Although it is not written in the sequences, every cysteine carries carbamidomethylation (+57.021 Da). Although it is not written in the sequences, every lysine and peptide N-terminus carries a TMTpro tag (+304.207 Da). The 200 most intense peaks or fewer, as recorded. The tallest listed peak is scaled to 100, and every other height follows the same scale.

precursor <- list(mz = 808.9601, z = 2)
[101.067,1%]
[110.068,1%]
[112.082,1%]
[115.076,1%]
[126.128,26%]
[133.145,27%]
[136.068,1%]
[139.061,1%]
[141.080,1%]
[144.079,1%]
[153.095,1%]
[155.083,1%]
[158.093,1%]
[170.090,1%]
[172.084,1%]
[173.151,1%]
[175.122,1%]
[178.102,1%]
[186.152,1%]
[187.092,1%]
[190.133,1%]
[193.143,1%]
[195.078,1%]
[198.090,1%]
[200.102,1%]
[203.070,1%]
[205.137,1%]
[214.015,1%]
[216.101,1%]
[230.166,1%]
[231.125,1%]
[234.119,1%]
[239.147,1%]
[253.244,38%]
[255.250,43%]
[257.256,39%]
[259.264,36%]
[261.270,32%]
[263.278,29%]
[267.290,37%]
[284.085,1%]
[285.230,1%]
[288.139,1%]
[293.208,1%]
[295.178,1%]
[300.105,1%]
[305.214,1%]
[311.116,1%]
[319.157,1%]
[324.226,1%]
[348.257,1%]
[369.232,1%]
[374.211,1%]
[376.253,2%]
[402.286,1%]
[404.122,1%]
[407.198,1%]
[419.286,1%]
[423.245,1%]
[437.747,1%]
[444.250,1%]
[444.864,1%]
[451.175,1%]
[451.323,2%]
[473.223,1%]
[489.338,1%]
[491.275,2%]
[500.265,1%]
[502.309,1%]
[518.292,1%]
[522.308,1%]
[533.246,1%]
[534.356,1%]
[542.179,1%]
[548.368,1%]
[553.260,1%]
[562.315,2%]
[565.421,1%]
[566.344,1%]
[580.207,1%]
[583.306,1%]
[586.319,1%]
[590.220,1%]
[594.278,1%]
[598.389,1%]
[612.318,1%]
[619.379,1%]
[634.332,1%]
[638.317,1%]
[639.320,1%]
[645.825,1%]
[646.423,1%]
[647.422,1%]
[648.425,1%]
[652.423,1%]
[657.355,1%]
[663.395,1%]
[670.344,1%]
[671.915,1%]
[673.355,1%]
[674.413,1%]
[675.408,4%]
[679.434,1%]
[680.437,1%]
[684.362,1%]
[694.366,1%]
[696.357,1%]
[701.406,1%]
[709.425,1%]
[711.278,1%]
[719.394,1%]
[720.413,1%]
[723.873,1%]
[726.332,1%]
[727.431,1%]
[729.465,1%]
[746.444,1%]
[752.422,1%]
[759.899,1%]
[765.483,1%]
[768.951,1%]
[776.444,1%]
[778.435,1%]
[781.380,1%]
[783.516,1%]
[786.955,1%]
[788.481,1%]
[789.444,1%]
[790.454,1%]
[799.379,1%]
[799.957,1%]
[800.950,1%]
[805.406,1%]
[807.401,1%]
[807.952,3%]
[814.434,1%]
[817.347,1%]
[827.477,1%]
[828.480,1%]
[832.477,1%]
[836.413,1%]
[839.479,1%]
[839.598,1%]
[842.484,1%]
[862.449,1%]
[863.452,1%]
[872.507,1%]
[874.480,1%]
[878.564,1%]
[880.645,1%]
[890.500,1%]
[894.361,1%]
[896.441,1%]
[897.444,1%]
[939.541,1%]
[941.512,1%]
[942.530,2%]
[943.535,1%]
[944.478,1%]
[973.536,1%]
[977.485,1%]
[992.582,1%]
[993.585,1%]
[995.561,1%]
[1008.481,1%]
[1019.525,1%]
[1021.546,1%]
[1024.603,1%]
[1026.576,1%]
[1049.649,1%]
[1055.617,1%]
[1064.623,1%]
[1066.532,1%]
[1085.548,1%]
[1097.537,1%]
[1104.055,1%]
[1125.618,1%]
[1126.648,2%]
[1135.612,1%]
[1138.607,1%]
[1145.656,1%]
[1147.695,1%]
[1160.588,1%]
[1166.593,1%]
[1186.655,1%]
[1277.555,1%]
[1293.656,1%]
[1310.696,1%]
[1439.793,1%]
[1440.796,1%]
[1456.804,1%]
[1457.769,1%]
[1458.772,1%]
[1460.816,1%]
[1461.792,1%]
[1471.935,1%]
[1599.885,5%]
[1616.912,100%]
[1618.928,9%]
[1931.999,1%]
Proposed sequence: ADAINTEFK
Certainty: strong
Calculated monoisotopic mass: 1615.9067 Da | Precursor mass error: -0.6 ppm | Matched intensity: 35% | Bond coverage: 8 of 8 | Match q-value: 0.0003 | Observed mass: 1615.906 Da
Peaks accounted for: 1616.91: p; 133.15: tag reporter; 126.13: tag reporter; 675.41: b4; 451.32: y1; 491.28: b2; 562.32: b3; 942.53: y5; 376.25: b1; 1126.65: y7; 598.39: y2; 727.43: y3; 1019.53: b7; 789.44: b5; 799.96: p-H2O^2+; 1166.59: b8; 305.21: intact tag; 1055.62: y6; 709.43: y3-H2O; 348.26: a1; 890.50: b6; 1138.61: a8; 790.45: b5 iso1; 943.54: y5 iso1

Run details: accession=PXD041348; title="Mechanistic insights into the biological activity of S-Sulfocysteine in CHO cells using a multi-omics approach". Sample from Cricetulus griseus. The digest was prepared with trypsin. Instrument | timsTOF Pro.